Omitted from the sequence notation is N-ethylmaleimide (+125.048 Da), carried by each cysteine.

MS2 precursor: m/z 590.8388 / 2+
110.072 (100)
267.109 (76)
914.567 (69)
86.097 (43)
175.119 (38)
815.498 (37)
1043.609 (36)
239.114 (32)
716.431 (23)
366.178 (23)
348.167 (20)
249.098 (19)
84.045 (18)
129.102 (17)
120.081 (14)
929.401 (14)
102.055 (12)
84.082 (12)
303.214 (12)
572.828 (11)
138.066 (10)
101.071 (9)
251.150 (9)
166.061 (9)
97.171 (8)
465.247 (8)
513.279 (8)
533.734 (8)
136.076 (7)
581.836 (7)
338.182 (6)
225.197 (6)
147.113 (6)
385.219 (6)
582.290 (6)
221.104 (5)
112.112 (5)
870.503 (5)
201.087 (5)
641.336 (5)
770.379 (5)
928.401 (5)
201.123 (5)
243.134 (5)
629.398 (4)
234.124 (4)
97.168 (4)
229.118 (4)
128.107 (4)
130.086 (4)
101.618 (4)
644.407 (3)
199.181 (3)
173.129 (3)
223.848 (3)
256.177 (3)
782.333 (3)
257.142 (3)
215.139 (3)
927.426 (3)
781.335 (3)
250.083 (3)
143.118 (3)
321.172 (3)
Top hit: HEVVSLLLDR
Match confidence: 0.99
Modified residues: none
Formula: C52H89N15O16
Error: +1.6 ppm
Share of listed intensity explained: 69%
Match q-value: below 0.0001
Observed mass: 1179.663 Da
Order not fixed by the main ion series: L6-D9
Matched peaks: 175.119 y1 | 629.398 y5 | 716.431 y6 | 815.498 y7 | 914.567 y8 | 1043.609 y9 | 267.109 b2 | 366.178 b3 | 465.247 b4 | 385.219 y3-H2O | 249.098 b2-H2O | 348.167 b3-H2O | 239.114 a2 | 338.182 a3 | 581.836 precursor-H2O²⁺ | 173.129 internal SL-CO | 201.123 internal SL | 229.118 internal EV | 84.045 immonium E-H2O | 86.097 immonium L/I | 102.055 immonium E | 110.072 immonium H

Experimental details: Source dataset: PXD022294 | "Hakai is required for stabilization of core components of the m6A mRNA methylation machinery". Species: Drosophila melanogaster. The proteins had been digested by trypsin. Acquisition: HCD on Q Exactive Plus.